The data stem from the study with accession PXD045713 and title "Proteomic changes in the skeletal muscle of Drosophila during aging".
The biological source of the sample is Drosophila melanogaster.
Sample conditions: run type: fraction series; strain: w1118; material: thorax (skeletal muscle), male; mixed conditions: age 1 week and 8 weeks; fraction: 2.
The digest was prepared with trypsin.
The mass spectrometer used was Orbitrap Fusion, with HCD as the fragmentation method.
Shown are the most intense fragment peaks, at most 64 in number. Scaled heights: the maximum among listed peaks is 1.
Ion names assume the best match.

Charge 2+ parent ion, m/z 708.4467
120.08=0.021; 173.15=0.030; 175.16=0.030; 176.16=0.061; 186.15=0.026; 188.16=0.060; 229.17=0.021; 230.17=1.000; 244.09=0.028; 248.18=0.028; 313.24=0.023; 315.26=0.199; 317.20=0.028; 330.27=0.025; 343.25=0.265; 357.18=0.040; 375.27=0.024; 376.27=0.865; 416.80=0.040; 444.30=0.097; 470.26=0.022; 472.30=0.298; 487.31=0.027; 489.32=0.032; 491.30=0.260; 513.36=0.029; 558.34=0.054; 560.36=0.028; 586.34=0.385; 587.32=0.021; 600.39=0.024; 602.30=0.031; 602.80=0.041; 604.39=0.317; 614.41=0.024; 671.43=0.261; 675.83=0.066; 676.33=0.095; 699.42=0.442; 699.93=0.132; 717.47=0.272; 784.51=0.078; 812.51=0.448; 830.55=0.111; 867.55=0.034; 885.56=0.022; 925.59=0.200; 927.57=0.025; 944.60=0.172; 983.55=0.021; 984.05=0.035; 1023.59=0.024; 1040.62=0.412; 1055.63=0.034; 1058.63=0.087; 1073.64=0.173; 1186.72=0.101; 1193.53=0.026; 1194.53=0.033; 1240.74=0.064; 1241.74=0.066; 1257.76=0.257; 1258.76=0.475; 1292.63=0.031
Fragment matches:
mz,ion
376.27,y1 +K[TMT6plex]
491.30,y2 +D
604.39,y3 +L
717.47,y4 +L
830.55,y5 +L
944.60,y6 +N
1073.64,y7 +E
343.25,b1 +[TMT6plex]-L
472.30,b2 +E
586.34,b3 +N
699.42,b4 +L
812.51,b5 +L
925.59,b6 +L
1040.62,b7 +D
927.57,y6-NH3
1055.63,y7-H2O
1023.59,b7-NH3
315.26,a1
444.30,a2
558.34,a3
671.43,a4
784.51,a5
699.93,parent-NH3++
244.09,internal-EN
357.18,internal-ENL
470.26,internal-ENLL
230.17,whole tag
Ranking:
1) [TMT6plex]-LENLLLDK[TMT6plex] 0.99
Calculated monoisotopic mass: 1414.8801 Da | Intensity explained: 76% | Bonds covered: 7 of 7